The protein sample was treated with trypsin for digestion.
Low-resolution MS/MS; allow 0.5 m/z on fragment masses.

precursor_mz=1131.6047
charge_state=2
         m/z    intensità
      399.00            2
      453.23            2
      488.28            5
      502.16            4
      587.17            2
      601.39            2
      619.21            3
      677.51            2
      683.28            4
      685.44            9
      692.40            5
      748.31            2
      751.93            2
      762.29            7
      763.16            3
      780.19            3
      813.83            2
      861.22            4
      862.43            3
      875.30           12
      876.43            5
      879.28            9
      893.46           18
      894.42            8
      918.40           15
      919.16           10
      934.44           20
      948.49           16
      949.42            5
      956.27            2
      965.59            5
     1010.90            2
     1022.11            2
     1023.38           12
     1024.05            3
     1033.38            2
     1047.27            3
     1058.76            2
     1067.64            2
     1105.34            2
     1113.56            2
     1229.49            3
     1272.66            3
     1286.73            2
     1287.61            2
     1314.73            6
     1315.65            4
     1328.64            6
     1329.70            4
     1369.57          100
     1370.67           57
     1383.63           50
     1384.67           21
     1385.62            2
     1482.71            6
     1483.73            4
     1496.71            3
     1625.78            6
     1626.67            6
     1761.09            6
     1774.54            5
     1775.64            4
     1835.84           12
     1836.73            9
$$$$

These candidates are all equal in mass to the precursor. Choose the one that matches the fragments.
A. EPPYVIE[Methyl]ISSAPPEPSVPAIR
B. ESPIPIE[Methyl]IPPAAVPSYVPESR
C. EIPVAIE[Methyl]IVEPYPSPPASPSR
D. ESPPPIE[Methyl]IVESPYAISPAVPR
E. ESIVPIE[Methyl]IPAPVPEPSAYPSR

Select B (ESPIPIE[Methyl]IPPAAVPSYVPESR). Totals of matched b and y ions: 2 for A, 18 for B, 6 for C, 4 for D and 1 for E.

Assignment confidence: 90%
Annotation: y4 (488.28), y5 (587.17), y8 (934.44), y9 (1033.38), y12 (1272.66), y13 (1369.57), y13(2+) (685.44), y14 (1482.71), y15 (1625.78), y17 (1835.84), y17(2+) (918.40), y19(2+) (1023.38), b8 (893.46), b12 (1229.49), b13 (1328.64), b6-H2O (619.21), b7-H2O (762.29), b8-H2O (875.30), b7-H2O isotope (763.16), b8 isotope (894.42), b13 isotope (1329.70), y13 isotope (1370.67), y14 isotope (1483.73), y15 isotope (1626.67), y17 isotope (1836.73)